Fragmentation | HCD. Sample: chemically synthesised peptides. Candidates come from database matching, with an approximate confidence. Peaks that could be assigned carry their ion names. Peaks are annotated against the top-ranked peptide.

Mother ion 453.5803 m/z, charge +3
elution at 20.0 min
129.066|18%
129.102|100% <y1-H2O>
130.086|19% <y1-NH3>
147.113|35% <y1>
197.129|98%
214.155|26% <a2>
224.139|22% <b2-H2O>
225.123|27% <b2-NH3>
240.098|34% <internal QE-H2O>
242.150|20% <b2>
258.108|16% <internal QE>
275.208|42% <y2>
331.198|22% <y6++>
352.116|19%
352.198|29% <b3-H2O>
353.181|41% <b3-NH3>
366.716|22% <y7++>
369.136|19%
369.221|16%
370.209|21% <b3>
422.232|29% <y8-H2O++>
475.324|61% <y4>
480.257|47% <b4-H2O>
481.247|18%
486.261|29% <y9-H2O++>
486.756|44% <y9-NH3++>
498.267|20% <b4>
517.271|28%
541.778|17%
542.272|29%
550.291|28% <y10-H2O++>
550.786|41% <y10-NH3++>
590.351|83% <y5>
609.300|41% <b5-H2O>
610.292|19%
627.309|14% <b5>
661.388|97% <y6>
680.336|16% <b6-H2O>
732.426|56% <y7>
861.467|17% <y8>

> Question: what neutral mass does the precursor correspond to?
Mass (neutral) 1357.719 Da, computed as (m/z − 1.00728) × 3.

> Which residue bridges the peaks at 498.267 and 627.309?
Difference 129.042, in line with glutamate (E) (residue mass 129.043).

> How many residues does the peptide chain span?
A total of 12 residues.

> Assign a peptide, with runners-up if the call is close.
QLQQEAADSLKK (0.99)

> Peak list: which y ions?
y1, y2, y4, y5, y6, y7 and y8.

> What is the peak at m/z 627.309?
m/z 627.309 is b5: the first 5 residues (QLQQE), charge 1+.